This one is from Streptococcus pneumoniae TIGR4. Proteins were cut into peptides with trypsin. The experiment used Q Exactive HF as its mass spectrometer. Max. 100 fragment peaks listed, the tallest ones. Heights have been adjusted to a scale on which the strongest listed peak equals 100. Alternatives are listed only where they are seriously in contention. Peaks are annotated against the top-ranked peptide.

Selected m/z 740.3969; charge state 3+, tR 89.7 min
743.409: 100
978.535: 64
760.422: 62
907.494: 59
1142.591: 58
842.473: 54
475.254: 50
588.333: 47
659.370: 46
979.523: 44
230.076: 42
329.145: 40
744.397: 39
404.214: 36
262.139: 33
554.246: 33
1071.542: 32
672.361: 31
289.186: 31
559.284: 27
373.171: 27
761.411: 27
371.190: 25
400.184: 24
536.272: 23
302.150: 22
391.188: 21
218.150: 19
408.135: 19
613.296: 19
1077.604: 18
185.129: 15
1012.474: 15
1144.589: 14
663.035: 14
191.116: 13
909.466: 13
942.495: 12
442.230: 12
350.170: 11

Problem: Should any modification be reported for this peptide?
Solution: The answer is no.

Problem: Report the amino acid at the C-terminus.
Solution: K, lysine.

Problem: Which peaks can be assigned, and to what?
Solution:
218.150  y2 +AK
289.186  y3 +A
404.214  y4 +D
475.254  y5 +A
588.333  y6 +L
659.370  y7 +A
760.422  y8 +T
907.494  y9 +F
978.535  y10 +A
1077.604  y11 +V
559.284  b5
743.409  b7 +LA
842.473  b8 +V
1071.542  b10 +ND
536.272  b10²⁺
1142.591  b11 +A
185.129  internal-LA
230.076  internal-ND
329.145  internal-VND
371.190  internal-ADLA
400.184  internal-AVND

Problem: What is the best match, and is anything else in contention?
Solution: {"KMLADLAVNDAVAFTALADAAK": "near certain, 99%"}